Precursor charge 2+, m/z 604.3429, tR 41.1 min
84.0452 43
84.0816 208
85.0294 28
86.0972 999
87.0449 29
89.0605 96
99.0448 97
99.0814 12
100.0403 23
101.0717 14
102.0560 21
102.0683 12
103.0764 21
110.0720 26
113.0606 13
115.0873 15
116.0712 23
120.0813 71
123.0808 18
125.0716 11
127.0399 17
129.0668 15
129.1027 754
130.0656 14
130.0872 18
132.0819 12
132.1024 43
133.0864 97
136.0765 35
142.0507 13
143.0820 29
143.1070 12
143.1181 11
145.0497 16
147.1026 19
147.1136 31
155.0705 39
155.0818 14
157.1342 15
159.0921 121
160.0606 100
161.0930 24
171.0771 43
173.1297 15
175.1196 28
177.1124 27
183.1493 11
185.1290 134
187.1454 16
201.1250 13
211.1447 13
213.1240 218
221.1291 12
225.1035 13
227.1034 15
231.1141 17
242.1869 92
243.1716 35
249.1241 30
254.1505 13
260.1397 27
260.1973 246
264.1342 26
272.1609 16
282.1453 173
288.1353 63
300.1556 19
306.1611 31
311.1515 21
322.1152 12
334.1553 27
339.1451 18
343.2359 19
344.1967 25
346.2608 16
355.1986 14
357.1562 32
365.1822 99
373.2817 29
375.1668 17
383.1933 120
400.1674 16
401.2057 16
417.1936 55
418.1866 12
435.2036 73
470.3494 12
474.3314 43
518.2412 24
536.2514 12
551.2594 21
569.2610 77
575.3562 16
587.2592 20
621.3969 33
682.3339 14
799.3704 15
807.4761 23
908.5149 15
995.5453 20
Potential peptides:
1) [+27.9949]-ALSTWFTLKL [85%]
Mods: formylation on the N-terminus
Formula: C59H90N12O15
Calculated monoisotopic mass: 1206.6649 Da
Precursor mass error: +5.3 ppm
Intensity explained: 57%
Bonds covered: 9 of 9
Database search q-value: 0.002
From protein: Putative Nitrite oxidoreductase, membrane subunit (NITMOv2_3624, A0A0K2GGE5)
Position in protein: 307-316
Taxon: Nitrospira moscoviensis
Observed mass: 1206.671 Da
Residues the ladder does not order: none
What each peak is: 84.0816 -> Imm-K-NH3; 86.0972 -> Imm-L/I; 100.0403 -> b1; 120.0813 -> Imm-F; 132.1024 -> y1; 159.0921 -> Imm-W; 173.1297 -> int(LS-CO); 185.1290 -> a2; 201.1250 -> int(LS); 213.1240 -> b2; 221.1291 -> int(FT-CO); 231.1141 -> int(FT-H2O); 242.1869 -> y2-H2O; 243.1716 -> y2-NH3; 249.1241 -> int(FT); 260.1397 -> int(TW-CO); 260.1973 -> y2; 272.1609 -> a3; 282.1453 -> b3-H2O; 288.1353 -> int(TW); 300.1556 -> b3; 306.1611 -> int(WF-CO); 334.1553 -> int(WF); 343.2359 -> int(TLK); 357.1562 -> int(STW-H2O); 373.2817 -> y3; 375.1668 -> int(STW); 383.1933 -> b4-H2O; 401.2057 -> b4; 417.1936 -> int(TWF-H2O); 435.2036 -> int(TWF); 474.3314 -> y4; 536.2514 -> int(TWFT); 621.3969 -> y5; 807.4761 -> y6; 908.5149 -> y7; 995.5453 -> y8

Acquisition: Source species: Nitrospira moscoviensis. Conditions of this sample: strain: M-1; genome: NZ_CP011801.1; material: cells; medium: NOB mineral salts medium with nitrite; setting: membrane bioreactor, steady state; extract: membrane protein fraction (DDM solubilised). Peptides were generated by digestion with trypsin. Instrument = Q Exactive.